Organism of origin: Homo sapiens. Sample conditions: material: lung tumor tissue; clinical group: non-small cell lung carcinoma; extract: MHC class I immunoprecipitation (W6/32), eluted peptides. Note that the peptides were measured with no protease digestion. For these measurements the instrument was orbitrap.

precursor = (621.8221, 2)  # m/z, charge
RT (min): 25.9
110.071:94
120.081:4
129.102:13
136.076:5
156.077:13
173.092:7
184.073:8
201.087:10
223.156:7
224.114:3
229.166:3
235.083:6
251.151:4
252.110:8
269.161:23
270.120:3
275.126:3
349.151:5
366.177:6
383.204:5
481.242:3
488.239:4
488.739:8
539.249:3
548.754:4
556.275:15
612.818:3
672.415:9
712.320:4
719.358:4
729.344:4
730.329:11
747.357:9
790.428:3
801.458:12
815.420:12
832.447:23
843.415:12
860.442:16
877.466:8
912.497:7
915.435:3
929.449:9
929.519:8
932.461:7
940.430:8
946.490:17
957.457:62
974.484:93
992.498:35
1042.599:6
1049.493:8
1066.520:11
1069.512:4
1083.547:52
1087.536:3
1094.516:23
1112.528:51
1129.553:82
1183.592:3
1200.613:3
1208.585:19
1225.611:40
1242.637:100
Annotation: 269.161 -> y2 | 383.204 -> y3 | 747.357 -> b6 | 860.442 -> b7 | 974.484 -> b8 | 556.275 -> b9^2 | 251.151 -> y2-18 | 366.177 -> y3-17 | 1069.512 -> y9-17 | 729.344 -> b6-18 | 730.329 -> b6-17 | 843.415 -> b7-17 | 957.457 -> b8-17 | 1094.516 -> b9-17 | 719.358 -> a6 | 832.447 -> a7 | 946.490 -> a8 | 612.818 -> precursor-18^2 | 1242.637 -> precursor | 110.071 -> imm H
Potential peptides:
1. RRMESSINHI | good, 90%
Elemental formula: C50H87N19O16S | Monoisotopic mass: 1241.6299 Da | Explained intensity: 50% | Bond coverage: 4 of 9 | Measured neutral mass: 1241.630 Da